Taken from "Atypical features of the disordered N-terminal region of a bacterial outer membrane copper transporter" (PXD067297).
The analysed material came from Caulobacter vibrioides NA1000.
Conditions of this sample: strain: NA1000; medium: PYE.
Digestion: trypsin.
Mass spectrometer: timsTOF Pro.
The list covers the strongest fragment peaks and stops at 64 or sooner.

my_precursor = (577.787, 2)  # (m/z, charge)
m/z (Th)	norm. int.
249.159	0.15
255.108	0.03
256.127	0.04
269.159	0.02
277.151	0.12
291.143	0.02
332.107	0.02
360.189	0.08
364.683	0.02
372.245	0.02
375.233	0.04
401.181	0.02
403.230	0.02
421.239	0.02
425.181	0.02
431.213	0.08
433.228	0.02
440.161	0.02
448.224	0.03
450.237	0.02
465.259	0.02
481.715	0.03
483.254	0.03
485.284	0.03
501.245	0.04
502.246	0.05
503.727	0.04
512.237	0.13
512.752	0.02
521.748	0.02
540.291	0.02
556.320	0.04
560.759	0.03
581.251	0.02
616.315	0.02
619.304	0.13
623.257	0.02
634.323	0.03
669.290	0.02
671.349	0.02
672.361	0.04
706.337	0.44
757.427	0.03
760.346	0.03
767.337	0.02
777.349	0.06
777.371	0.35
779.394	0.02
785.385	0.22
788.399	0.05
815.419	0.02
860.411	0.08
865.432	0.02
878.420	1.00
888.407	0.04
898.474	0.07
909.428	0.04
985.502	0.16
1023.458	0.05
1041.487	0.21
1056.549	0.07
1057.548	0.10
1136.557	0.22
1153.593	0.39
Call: IYTASEDLSR (confidence 99%)
Mods: none
Formula: C49H79N13O19
Intensity explained: 53%
Backbone bonds with an ion: 6 of 9
Precursor neutral mass: 1153.559 Da
Termini: one end was not made by the enzyme
Fragment assignments:
375.233 y3+
619.304 y5+
706.337 y6+
777.371 y7+
878.420 y8+
1041.487 y9+
277.151 b2+
760.346 y7-NH3+
860.411 y8-H2O+
1023.458 y9-H2O+
512.237 y9-H2O++
360.189 b3-H2O+
249.159 a2+
332.107 internal SED